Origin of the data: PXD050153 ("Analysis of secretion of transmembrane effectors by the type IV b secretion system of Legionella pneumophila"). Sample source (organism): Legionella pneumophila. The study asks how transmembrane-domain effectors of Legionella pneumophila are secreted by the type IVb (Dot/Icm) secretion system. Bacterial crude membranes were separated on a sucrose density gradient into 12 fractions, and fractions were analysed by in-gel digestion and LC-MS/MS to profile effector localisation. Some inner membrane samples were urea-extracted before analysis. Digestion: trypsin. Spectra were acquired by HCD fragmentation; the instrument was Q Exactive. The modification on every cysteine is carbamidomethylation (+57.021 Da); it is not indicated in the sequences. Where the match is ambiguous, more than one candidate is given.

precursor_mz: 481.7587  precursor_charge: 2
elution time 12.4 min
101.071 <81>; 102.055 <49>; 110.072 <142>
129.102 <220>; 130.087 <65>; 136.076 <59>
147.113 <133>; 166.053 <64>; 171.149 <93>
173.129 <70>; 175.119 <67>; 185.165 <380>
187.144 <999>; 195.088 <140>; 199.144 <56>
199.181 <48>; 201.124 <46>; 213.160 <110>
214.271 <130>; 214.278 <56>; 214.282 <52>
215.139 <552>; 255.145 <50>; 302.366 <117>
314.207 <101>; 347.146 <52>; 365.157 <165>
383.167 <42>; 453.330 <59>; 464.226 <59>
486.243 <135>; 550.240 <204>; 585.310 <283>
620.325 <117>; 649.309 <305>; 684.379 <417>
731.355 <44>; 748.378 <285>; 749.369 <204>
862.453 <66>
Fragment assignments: 175.119: y1 +R | 550.240: y4 +NNM[Oxidation] | 649.309: y5 +V | 748.378: y6 +V | 215.139: b2 +TL | 314.207: b3 +V | 486.243: y4-CH4SO | 585.310: y5-CH4SO | 684.379: y6-CH4SO | 731.355: y6-NH3 | 187.144: a2 | 171.149: int VV-CO | 185.165: int LV-CO | 199.144: int VV | 213.160: int LV
Top hit: TLVVNNM[Oxidation]R
Probability correct: 0.98
Not ruled out: none
Molecular formula: C39H71N13O13S; Calculated monoisotopic mass: 961.5015 Da; Mass error: +1.4 ppm; Explained intensity: 64%; Cleavages seen: 4 of 7; Specificity: one end was not made by the enzyme; Order not shown by the fragments: T1-L2, N5-M7